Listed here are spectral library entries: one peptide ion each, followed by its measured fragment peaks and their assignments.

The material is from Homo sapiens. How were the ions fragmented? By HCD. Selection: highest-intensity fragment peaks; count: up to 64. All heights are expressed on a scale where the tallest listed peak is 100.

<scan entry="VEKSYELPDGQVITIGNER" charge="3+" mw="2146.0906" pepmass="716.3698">
<mz>129.102 175.118 185.165 187.144 199.180 201.123 213.087 215.138 227.175 229.118 270.108 287.135 296.152 324.145 380.155 398.166 401.722 418.203 433.201 442.206 475.225 493.246 497.234 508.242 511.253 555.287 566.281 568.286 588.309 610.317 615.297 621.322 623.798 641.321 649.838 650.337 659.838 673.334 673.836 689.356 706.881 707.372 710.704 729.875 730.379 736.350 755.341 771.400 780.405 780.903 802.440 831.423 849.433 883.401 901.510 903.503 946.473 1061.519 1106.545 1107.545 1118.541 1228.579 1246.602 1345.660</mz>
<height>8 4 5 4 8 6 7 7 6 4 5 8 4 9 7 24 9 9 4 6 62 5 10 5 4 10 7 5 39 9 4 26 14 6 24 26 5 26 29 96 6 4 6 5 5 17 9 7 5 6 100 6 49 11 25 5 5 5 4 13 4 4 18 13</height>
<assignment>"" "y1" "" "internal IT-CO" "" "a2" "internal PD" "internal IT" "" "b2" "internal PDG" "y2-NH3" "" "" "" "internal PDGQ" "y7++" "y3" "" "" "y4" "" "internal PDGQV" "internal EKSY" "" "" "" "" "y5" "internal PDGQVI" "" "" "b11++" "y12-NH3++" "y12++" "y12++ M+1" "" "b12++" "b12++ M+1" "y6" "" "" "" "b13++" "b13++ M+1" "b6" "" "b14-H2O++" "b14++" "b14++ M+1" "y7" "b7-H2O" "b7" "" "y8" "" "" "b9" "" "" "b10" "b11-H2O" "b11" "b12"</assignment>
</scan>
Probability: 0.99